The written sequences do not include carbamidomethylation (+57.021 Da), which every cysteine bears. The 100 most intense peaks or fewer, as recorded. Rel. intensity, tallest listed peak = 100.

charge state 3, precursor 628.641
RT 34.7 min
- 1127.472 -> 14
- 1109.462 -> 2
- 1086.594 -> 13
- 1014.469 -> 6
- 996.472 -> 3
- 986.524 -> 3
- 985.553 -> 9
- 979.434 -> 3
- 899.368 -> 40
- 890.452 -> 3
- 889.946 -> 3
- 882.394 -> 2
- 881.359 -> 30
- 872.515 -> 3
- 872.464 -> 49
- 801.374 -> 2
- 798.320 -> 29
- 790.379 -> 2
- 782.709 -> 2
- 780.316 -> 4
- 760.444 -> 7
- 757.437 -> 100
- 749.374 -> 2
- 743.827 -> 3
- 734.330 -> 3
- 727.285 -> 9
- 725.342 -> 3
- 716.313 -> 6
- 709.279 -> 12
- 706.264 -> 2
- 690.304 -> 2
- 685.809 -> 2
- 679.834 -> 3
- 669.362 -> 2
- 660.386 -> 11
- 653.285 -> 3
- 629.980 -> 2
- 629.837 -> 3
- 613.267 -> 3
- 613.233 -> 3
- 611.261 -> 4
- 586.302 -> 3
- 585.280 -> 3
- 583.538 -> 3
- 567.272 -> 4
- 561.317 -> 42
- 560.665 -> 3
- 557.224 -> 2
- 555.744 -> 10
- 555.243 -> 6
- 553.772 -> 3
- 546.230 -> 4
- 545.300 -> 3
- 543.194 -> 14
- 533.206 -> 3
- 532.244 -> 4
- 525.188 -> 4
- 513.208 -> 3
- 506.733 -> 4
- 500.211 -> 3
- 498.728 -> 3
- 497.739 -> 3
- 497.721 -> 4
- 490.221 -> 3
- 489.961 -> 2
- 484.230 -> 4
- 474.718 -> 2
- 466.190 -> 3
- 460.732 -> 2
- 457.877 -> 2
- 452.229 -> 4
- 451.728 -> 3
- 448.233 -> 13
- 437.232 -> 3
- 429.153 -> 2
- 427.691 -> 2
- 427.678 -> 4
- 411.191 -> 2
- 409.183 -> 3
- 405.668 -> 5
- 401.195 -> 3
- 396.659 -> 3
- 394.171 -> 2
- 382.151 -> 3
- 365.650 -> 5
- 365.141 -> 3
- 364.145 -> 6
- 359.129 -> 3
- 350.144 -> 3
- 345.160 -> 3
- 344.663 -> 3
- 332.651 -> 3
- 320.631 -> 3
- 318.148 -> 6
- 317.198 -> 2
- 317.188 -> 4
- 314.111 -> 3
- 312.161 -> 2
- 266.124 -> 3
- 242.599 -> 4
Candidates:
* GGHGSM[+15.9949]PSATIDPVLMAAR (confidence 99%)
Modified residues: oxidation on M6
Chemical formula: C78H130N24O26S2
Calculated mass: 1882.9030 Da
Backbone bonds with an ion: 11 of 18
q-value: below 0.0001
Taxon: Caulobacter vibrioides
Order not fixed by the main ion series: G1-M6, A17-R19
Marked peaks:
ion	m/z
y3	317.198
y4	448.233
y5	561.317
y6	660.386
y7	757.437
y8	872.464
y9	985.553
y10	1086.594
b6	543.194
b7++	320.631
b8	727.285
b8++	364.145
b9	798.320
b10	899.368
b11++	506.733
b12	1127.472
b6-H2O	525.188
b8-H2O	709.279
b9-H2O	780.316
b10-H2O	881.359
b11-H2O++	497.721
b12-H2O	1109.462
b12-H2O++	555.243
internal-HGSM[+15.9949]	429.153

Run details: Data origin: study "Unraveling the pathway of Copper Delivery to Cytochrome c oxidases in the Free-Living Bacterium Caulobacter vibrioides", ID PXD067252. This one is from Caulobacter vibrioides NA1000. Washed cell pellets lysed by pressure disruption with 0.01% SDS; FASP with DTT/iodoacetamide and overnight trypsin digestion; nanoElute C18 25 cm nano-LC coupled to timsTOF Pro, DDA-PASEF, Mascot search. The sample: strain: NA1000; material: whole cells. Digestion was done with trypsin. Instrument of acquisition: timsTOF Pro.